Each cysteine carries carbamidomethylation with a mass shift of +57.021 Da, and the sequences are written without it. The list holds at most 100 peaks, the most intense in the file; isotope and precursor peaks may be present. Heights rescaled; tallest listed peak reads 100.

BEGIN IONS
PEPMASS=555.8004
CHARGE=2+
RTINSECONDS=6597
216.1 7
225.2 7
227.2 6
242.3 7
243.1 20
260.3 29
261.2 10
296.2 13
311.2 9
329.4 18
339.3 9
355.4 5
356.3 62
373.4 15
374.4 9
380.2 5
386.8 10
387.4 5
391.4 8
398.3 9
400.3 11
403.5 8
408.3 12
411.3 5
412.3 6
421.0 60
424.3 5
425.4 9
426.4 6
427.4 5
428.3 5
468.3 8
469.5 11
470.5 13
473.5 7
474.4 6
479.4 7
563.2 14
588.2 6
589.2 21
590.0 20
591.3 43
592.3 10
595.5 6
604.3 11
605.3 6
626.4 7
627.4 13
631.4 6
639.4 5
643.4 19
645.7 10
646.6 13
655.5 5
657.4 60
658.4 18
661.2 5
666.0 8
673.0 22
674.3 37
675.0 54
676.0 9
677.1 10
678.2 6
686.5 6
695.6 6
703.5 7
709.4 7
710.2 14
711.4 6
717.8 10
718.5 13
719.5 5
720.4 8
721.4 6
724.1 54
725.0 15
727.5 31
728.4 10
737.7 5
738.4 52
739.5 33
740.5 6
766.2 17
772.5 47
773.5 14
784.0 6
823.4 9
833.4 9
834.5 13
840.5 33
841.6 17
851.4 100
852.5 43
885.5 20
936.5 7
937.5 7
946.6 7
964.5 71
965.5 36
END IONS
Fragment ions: 242.3 -> y2-H2O, 243.1 -> y2-NH3, 260.3 -> y2, 311.2 -> a3, 329.4 -> y5^2+, 339.3 -> b3, 355.4 -> y3-H2O, 356.3 -> y3-NH3, 373.4 -> y3, 386.8 -> y6^2+, 563.2 -> a5, 591.3 -> b5, 592.3 -> b5 isotope, 639.4 -> y5-H2O, 657.4 -> y5, 658.4 -> y5 isotope, 720.4 -> b6-H2O, 738.4 -> b6, 772.5 -> y6, 773.5 -> y6 isotope, 823.4 -> a7, 833.4 -> b7-H2O, 834.5 -> b7-NH3, 851.4 -> b7, 852.5 -> b7 isotope, 885.5 -> y7, 936.5 -> a8, 946.6 -> b8-H2O, 964.5 -> b8, 965.5 -> b8 isotope
Proposed peptides:
1. [-17.0265]-QNLDHFIIK	99%
Formula: C52H79N13O14
Precursor mass error: -0.6 ppm
Explained intensity: 47%
Backbone bonds with an ion: 7 of 8
Organism: Bdellovibrio bacteriovorus
Observed mass: 1109.586 Da

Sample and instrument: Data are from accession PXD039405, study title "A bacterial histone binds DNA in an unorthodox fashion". Recorded for this sample: organism: Bdellovibrio bacteriovorus; material: cells; extract: sucrose gradient top fraction (soluble cytosolic proteins); method: LTQ Orbitrap Velos, CID, 120 min stepped gradient. The digestion used trypsin. Dissociation method: CID. MS2 resolution: low (0.5 m/z tolerance).